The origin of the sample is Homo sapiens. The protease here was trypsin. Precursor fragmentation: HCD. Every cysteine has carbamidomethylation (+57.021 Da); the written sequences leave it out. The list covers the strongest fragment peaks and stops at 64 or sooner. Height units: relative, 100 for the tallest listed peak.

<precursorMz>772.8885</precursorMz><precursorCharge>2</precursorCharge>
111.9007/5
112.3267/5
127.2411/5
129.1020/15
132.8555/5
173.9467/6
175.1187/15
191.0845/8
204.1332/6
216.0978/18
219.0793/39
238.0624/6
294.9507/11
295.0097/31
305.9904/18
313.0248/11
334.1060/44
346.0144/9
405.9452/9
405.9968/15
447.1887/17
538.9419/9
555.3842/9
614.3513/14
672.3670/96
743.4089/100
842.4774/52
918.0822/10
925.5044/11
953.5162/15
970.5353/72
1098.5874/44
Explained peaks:
mz,ion
175.1187,y1
191.0845,a2
219.0793,b2
334.1060,b3
447.1887,b4
672.3670,y6
743.4089,y7
842.4774,y8
970.5353,y9
1098.5874,y10
Candidate: M[Oxidation]ADLQQVAPEATVR
Estimated probability: 0.99
Elemental formula: C64H109N19O23S
Calculated mass: 1543.7664 Da
Error: -2.6 ppm
Explained intensity: 67%
Bonds covered: 8 of 13
Protein match: Divergent protein kinase domain 1B (DIPK1B, Q5VUD6)
Protein's organism: Homo sapiens
Measured neutral mass: 1543.762 Da